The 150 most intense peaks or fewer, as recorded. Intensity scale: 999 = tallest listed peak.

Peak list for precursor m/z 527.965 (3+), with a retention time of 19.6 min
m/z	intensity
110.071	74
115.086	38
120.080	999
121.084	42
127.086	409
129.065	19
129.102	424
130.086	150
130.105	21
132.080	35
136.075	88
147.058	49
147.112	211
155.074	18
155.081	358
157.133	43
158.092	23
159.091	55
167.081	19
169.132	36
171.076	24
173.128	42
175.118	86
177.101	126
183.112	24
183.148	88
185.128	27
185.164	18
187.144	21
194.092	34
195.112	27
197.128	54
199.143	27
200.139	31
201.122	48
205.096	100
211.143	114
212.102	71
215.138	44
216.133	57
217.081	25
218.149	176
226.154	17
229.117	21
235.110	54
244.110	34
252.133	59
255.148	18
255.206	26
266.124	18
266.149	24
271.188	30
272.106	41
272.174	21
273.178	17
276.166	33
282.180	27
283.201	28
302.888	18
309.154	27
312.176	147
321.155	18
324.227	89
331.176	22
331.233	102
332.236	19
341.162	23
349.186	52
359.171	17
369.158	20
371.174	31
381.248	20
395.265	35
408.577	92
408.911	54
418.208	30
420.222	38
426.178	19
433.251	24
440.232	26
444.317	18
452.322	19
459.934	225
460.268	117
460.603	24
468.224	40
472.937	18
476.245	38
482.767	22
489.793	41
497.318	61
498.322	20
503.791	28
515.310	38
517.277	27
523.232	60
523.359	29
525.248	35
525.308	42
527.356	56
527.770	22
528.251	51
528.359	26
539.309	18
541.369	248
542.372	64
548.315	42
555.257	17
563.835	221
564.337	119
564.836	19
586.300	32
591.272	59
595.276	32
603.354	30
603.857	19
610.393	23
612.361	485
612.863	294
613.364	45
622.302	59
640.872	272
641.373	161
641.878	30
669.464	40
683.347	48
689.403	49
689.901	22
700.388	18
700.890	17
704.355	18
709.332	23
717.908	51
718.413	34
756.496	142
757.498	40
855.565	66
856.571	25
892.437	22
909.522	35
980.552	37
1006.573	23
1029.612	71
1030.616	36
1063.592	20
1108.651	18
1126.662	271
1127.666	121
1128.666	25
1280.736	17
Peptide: FGPGPPC(pam)VSKPLLAK, probability 90%
Calculated monoisotopic mass: 1580.8749 Da
Cleavages seen: 14 of 14
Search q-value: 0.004
Protein match: Titin (Ttn, A2ASS6)
Position in protein: 16672-16686
Peaks accounted for:
120.08  imm. F
612.36  y11²⁺
129.10  y1-H2O
127.09  int. GP-CO
155.08  int. GP
612.86  y11²⁺ 13C
640.87  y12²⁺
1126.66  y10
541.37  y5
459.93  y13³⁺
563.84  y10²⁺
147.11  y1
218.15  y2
641.37  y12²⁺ 13C
130.09  y1-NH3
756.50  y7
177.10  a2
1127.67  y10 13C
564.34  y10²⁺ 13C
460.27  y13³⁺ 13C
211.14  int. PL
331.23  y3
205.10  b2
324.23  int. PLL
183.15  int. PL-CO
212.10  int. GPG
1029.61  y9
855.57  y8
542.37  y5 13C
523.23  int. PGPPC(pam)
622.30  int. PGPPC(pam)V
252.13  int. PGP
216.13  int. SK
349.19  int. PGPP
717.91  y14²⁺
689.40  y13²⁺
201.12  y2-NH3
613.36  y11²⁺ 13C2
157.13  int. LA-CO
121.08  imm. F 13C
272.11  int. PC(pam)
468.22  int. PPC(pam)V
757.50  y7 13C
669.46  y6
515.31  y9²⁺
1030.62  y9 13C
395.27  int. PLLA
244.11  int. PC(pam)-CO
718.41  y14²⁺ 13C
586.30  int. PC(pam)VSK
371.17  int. PC(pam)V
200.14  y2-H2O
271.19  y5²⁺
603.35  y11-H2O²⁺
641.88  y12²⁺ 13C2
185.13  int. LA
195.11  int. PP
309.15  int. GPGP
856.57  y8 13C
1128.67  y10 13C2
460.60  y13³⁺ 13C2
341.16  b4-H2O
331.18  a4
689.90  y13²⁺ 13C
130.11  y1-H2O 13C
369.16  int. PPC(pam)
564.84  y10²⁺ 13C2
332.24  y3 13C
452.32  int. KPLL
603.86  y11-H2O²⁺ 13C
426.18  int. GPPC(pam)
1108.65  y10-H2O
444.32  y4
226.15  int. KP
555.26  int. PPC(pam)VS
359.17  b4
1280.74  y12

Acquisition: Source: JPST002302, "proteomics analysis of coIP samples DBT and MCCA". Source organism: Mus musculus. Conditions of this sample: genotype: wild type; treatment: anti-MCCA antibody pull-down. Protein digestion was performed with trypsin. Instrument used: Q Exactive. Fragmentation used: HCD.